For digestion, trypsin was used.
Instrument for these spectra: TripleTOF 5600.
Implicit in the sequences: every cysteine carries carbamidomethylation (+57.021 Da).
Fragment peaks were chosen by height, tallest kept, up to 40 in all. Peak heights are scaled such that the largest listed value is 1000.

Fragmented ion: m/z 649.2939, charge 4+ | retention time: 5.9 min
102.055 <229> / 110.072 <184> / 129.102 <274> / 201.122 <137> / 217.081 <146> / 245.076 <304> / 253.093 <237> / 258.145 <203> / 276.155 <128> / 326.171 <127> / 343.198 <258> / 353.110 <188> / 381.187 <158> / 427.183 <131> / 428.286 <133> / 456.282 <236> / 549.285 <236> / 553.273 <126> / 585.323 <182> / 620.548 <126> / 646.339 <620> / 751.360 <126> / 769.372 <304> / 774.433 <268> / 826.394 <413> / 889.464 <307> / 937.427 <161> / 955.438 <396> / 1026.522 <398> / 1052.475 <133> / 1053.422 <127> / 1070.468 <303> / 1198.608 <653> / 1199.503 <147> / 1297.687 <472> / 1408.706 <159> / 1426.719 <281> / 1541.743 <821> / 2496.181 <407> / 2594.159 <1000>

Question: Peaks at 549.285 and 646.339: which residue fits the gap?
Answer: The peaks are 97.054 apart, matching proline (P) with residue mass 97.053.

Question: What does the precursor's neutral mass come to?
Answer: 2593.146 Da, obtained as 4 × (m/z − 1.00728).

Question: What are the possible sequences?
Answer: KVDLES[Phospho]DGEDEVTAHDKPSSVEK
How sure: 0.99
Also possible: none close

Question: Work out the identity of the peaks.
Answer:
276.155,y2
549.285,y5
646.339,y6
774.433,y7
889.464,y8
1026.522,y9
1198.608,y11
1426.719,y13
1541.743,y14
343.198,b3
456.282,b4
585.323,b5
1053.422,b9
129.102,y1-H2O
258.145,y2-H2O
1408.706,y13-H2O
326.171,b3-NH3
769.372,b7-H3PO4
826.394,b8-H3PO4
955.438,b9-H3PO4
1070.468,b10-H3PO4
1199.503,b11-H3PO4
428.286,a4
2594.159,precursor
201.122,internal VT
217.081,internal ED-CO
245.076,internal ED
253.093,internal HD
381.187,internal HDK
102.055,E immonium
110.072,H immonium

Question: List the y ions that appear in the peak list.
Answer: y2, y5, y6, y7, y8, y9, y11, y13 and y14.

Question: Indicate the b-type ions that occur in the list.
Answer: b3, b4, b5 and b9.

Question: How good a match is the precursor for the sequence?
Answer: Expected m/z 649.2931; deviation +1.2 ppm.

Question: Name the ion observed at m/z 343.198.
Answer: The ion at m/z 343.198 is b3, corresponding to the first 3 residues (KVD), charge 1+.